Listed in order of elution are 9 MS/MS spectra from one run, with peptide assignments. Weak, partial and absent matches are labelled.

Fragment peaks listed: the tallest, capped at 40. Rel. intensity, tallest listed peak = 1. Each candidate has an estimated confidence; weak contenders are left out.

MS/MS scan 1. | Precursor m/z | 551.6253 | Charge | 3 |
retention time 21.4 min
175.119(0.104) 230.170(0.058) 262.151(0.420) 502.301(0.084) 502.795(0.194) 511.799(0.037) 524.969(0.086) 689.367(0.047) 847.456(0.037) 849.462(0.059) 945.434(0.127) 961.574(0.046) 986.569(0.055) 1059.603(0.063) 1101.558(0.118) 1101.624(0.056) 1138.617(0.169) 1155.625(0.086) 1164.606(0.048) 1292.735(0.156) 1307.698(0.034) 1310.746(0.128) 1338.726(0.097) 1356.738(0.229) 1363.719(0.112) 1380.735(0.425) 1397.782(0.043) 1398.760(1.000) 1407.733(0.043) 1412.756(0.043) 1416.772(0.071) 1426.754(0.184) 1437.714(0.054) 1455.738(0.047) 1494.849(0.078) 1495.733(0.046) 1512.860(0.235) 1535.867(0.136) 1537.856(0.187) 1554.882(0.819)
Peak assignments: 175.119 [y1], 262.151 [y2], 1164.606 [y7-NH3]
Best match: [+304.2071]-S[+79.9663]RSK[+304.2071]EDSR
Confidence: uncertain
Runners-up: [+304.2071]-SRS[+79.9663]K[+304.2071]EDSR (uncertain)
These differ only in where the modification sits.

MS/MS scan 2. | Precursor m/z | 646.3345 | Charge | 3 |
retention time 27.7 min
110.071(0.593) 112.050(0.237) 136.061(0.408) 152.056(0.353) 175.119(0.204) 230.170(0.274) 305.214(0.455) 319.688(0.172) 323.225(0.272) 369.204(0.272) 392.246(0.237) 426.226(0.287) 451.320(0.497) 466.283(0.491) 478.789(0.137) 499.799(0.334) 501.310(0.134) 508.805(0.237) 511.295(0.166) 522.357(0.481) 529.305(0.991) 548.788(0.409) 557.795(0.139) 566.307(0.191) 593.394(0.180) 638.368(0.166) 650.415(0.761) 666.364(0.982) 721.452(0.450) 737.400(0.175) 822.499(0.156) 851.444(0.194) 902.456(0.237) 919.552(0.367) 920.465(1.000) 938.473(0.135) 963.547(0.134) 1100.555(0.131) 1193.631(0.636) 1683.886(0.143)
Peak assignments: 451.320 [y1], 522.357 [y2], 593.394 [y3], 650.415 [y4], 721.452 [y5], 822.499 [y6], 919.552 [y7], 392.246 [b1], 529.305 [b2], 666.364 [b3], 737.400 [b4], 369.204 [b4^2], 851.444 [b5], 426.226 [b5^2], 511.295 [b2-H2O], 920.465 [b6-H3PO4], 501.310 [a2], 638.368 [a3], 110.071 [imm(H)], 305.214 [tag ion]
Best match: [+304.2071]-SHHANS[+79.9663]PTAGAAK[+304.2071]
Confidence: secure
Chemical formula: C67[13C]14H132N21[15N]4O27P; Order taken from the database: none

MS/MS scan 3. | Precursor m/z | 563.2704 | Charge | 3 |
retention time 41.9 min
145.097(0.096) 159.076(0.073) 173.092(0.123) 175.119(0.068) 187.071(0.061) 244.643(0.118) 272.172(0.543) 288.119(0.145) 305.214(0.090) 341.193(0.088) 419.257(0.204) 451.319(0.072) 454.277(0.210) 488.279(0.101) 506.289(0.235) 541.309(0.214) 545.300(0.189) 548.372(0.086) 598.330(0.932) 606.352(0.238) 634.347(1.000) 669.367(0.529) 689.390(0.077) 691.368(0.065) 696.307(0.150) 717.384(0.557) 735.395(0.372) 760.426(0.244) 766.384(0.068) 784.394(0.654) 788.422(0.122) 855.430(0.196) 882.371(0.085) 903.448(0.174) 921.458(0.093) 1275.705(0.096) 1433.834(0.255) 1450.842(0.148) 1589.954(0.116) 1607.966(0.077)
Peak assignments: 175.119 [y1], 272.172 [y2], 696.307 [y6], 882.371 [y8], 419.257 [b1], 506.289 [b2], 634.347 [b4], 735.395 [b5], 921.458 [b7], 341.193 [y3-H3PO4], 454.277 [y4-H3PO4], 541.309 [y5-H3PO4], 598.330 [y6-H3PO4], 669.367 [y7-H3PO4], 784.394 [y8-H3PO4], 855.430 [y9-H3PO4], 488.279 [b2-H2O], 545.300 [b3-H2O], 717.384 [b5-H2O], 788.422 [b6-H2O], 903.448 [b7-H2O], 606.352 [a4], 145.097 [internal AT-CO], 159.076 [internal AD-CO], 173.092 [internal AT], 187.071 [internal AD], 288.119 [internal TAD], 305.214 [tag ion]
Best match: [+304.2071]-NSGATADAGSIS[+79.9663]PR
Confidence: secure
Chemical formula: C59[13C]7H112N19[15N]2O28P; Order taken from the database: G3-A4, G9-S12

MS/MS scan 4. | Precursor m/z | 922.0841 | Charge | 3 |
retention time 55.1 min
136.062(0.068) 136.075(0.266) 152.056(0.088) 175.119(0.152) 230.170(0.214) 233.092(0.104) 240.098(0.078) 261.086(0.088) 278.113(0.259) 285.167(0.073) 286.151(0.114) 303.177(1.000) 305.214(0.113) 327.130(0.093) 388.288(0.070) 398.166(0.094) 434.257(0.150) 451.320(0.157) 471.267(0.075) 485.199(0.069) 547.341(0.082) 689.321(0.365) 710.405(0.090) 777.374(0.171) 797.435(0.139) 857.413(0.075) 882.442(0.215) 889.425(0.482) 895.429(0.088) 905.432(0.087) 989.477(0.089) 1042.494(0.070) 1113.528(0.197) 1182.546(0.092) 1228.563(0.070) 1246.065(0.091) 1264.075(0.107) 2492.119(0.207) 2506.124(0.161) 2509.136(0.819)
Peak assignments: 175.119 [y1], 303.177 [y2], 689.321 [y6], 434.257 [b1], 547.341 [b2], 710.405 [b3], 797.435 [b4], 777.374 [b11^2], 905.432 [b14^2], 285.167 [y2-H2O], 286.151 [y2-NH3], 857.413 [y8-H3PO4], 1042.494 [y10-H3PO4], 1113.528 [y11-H3PO4], 1228.563 [y12-H3PO4], 989.477 [b16-H3PO4^2], 1182.546 [b20-H3PO4^2], 889.425 [parent-H3PO4^3], 136.075 [imm(Y)], 305.214 [tag ion]
Best match: [+304.2071]-ELYSPSGERDDAGQVS[+79.9663]PSSDQR
Confidence: secure
Chemical formula: C104[13C]7H176N31[15N]2O47P; Order taken from the database: P5-D11, A12-Q14, V15-S16, P17-D20

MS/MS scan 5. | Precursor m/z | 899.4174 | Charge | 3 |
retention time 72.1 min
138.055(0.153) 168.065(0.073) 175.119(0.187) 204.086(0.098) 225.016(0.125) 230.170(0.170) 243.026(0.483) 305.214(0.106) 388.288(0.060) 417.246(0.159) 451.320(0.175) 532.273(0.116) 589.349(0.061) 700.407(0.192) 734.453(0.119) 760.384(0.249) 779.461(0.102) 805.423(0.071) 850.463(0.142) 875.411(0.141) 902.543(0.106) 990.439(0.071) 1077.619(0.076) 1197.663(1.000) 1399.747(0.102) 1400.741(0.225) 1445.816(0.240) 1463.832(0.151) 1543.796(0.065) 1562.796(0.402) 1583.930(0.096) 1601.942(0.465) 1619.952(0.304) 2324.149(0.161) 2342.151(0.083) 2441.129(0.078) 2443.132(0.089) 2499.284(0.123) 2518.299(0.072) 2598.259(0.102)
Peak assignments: 175.119 [y1], 589.349 [y5], 805.423 [y7], 305.214 [tag ion]
Best match: [+304.2071]-S[+79.9663]TSVDDT[+79.9663]DK[+304.2071]SSSEAIMVR
Confidence: outside chance
Runners-up: [+304.2071]-ST[+79.9663]SVDDT[+79.9663]DK[+304.2071]SSSEAIMVR (outside chance); [+304.2071]-S[+79.9663]TS[+79.9663]VDDTDK[+304.2071]SSSEAIMVR (outside chance); [+304.2071]-ST[+79.9663]SVDDTDK[+304.2071]SS[+79.9663]SEAIMVR (outside chance)
These differ only in where the modification sits.

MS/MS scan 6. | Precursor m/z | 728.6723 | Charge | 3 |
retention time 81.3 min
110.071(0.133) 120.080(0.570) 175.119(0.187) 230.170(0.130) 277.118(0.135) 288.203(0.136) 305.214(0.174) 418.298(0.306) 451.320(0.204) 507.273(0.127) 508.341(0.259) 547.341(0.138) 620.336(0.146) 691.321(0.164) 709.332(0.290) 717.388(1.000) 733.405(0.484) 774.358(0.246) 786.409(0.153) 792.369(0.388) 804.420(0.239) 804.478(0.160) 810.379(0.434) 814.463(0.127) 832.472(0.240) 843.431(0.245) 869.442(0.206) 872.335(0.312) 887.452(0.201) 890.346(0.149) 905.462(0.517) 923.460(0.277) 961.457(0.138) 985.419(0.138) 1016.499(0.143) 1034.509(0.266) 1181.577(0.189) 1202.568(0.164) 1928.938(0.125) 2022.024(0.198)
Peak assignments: 175.119 [y1], 620.336 [y6], 717.388 [y7], 804.420 [y8], 905.462 [y9], 1034.509 [y10], 1181.577 [y11], 507.273 [b2], 890.346 [b5], 786.409 [y8-H2O], 887.452 [y9-H2O], 1016.499 [y10-H2O], 691.321 [b4-H3PO4], 792.369 [b5-H3PO4], 872.335 [b5-H2O], 985.419 [b6-H2O], 277.118 [internal FE], 120.080 [imm(F)], 305.214 [tag ion]
Best match: [+304.2071]-SDS[+79.9663]DTLFETSPSSVATR
Confidence: favoured
Runners-up: [+304.2071]-SDSDT[+79.9663]LFETSPSSVATR (outside chance); [+304.2071]-SDSDTLFETS[+79.9663]PSSVATR (outside chance)
These differ only in where the modification sits.

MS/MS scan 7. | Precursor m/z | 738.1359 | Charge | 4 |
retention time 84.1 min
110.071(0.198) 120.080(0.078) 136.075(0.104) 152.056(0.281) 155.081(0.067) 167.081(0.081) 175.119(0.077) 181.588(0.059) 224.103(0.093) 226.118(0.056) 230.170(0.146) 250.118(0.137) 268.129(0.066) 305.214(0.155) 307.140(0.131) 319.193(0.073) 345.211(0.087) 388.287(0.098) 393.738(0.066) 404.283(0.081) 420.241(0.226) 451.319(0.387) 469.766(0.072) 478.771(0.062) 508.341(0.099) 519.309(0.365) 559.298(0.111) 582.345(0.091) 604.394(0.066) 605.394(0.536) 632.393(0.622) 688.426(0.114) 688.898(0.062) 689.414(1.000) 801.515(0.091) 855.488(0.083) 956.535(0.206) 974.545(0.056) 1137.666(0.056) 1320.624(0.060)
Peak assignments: 451.319 [y1], 508.341 [y2], 605.394 [y3], 420.241 [b1], 519.309 [b2], 632.393 [b3], 689.414 [b4], 974.545 [b7], 688.426 [y4-H3PO4], 801.515 [y5-H3PO4], 582.345 [y8-H3PO4^2], 855.488 [b6-H2O], 956.535 [b7-H2O], 604.394 [a3], 155.081 [internal GP], 226.118 [internal PQ], 110.071 [imm(H)], 305.214 [tag ion]
Best match: [+304.2071]-DVLGPSTVVANSDEPQHLT[+79.9663]PGK[+304.2071]
Confidence: secure
Chemical formula: C113[13C]14H208N29[15N]4O44P; Order taken from the database: P5-T7, V8-T19

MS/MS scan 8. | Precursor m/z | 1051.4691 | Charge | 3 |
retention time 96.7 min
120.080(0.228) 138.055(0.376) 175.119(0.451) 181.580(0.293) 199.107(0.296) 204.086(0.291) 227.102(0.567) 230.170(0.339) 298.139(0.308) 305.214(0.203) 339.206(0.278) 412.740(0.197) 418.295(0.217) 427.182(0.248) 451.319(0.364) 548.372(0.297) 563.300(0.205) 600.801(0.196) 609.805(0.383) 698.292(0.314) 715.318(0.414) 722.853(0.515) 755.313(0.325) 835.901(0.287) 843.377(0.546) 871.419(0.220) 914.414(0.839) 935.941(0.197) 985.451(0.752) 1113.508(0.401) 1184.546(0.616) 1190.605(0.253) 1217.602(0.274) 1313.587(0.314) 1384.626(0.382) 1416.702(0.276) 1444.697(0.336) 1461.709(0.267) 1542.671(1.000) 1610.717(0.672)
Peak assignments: 175.119 [y1], 715.318 [y6], 843.377 [y8], 914.414 [y9], 985.451 [y10], 1113.508 [y11], 1184.546 [y12], 1313.587 [y13], 1384.626 [y14], 1610.717 [y16], 1542.671 [b9], 698.292 [y6-NH3], 755.313 [y7-NH3], 339.206 [b3-H3PO4^2], 412.740 [b4-H3PO4^2], 609.805 [b7-H3PO4^2], 1444.697 [b9-H3PO4], 722.853 [b9-H3PO4^2], 835.901 [b11-H3PO4^2], 871.419 [b12-H3PO4^2], 935.941 [b13-H3PO4^2], 199.107 [internal PE-CO], 227.102 [internal PE], 298.139 [internal PEA], 427.182 [internal EPEA], 120.080 [imm(F)], 305.214 [tag ion]
Best match: [+304.2071]-RFS[+79.9663]FC[+57.0215]FSPEPEAEAQAAAGPGPC[+57.0215]ER
Confidence: probable
Chemical formula: C127[13C]7H200N35[15N]2O45PS2; Order taken from the database: R1-E9, P10-E11, A18-G19, P20-E24

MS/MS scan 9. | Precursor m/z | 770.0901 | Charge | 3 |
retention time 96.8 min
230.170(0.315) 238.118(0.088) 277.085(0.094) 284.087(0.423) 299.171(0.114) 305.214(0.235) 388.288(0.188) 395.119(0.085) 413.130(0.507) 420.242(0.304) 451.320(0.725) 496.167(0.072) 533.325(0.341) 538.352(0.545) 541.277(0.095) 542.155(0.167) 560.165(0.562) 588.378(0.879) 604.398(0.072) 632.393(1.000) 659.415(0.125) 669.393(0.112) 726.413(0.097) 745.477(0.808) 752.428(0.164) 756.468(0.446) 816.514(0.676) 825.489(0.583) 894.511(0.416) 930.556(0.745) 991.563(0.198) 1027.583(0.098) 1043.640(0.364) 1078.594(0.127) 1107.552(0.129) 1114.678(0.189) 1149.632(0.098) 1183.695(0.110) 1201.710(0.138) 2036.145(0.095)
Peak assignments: 451.320 [y1], 588.378 [y2], 659.415 [y3], 756.468 [y4], 1107.552 [y7], 420.242 [b1], 533.325 [b2], 632.393 [b3], 745.477 [b4], 816.514 [b5], 930.556 [b6], 1043.640 [b7], 1114.678 [b8], 1201.710 [b9], 825.489 [y5-H3PO4], 1183.695 [b9-H2O], 604.398 [a3], 299.171 [internal LAN], 305.214 [tag ion]
Best match: [+304.2071]-DLVLANLASPSS[+79.9663]PAHK[+304.2071]
Confidence: probable
Runners-up: [+304.2071]-DLVLANLASPS[+79.9663]SPAHK[+304.2071] (outside chance)
These differ only in where the modification sits.
Chemical formula: C87[13C]14H169N22[15N]4O32P; Order taken from the database: P10-S12

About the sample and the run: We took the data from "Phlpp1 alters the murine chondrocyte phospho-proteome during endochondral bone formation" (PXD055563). The sample comes from Mus musculus. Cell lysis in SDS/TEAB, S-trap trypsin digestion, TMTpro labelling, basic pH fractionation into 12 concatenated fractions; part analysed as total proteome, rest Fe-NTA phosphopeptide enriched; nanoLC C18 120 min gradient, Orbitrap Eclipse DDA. Conditions of this sample: material: chondrocytes; extract: phosphopeptide enriched (Fe-NTA); fraction: 08. Digestion was done with trypsin.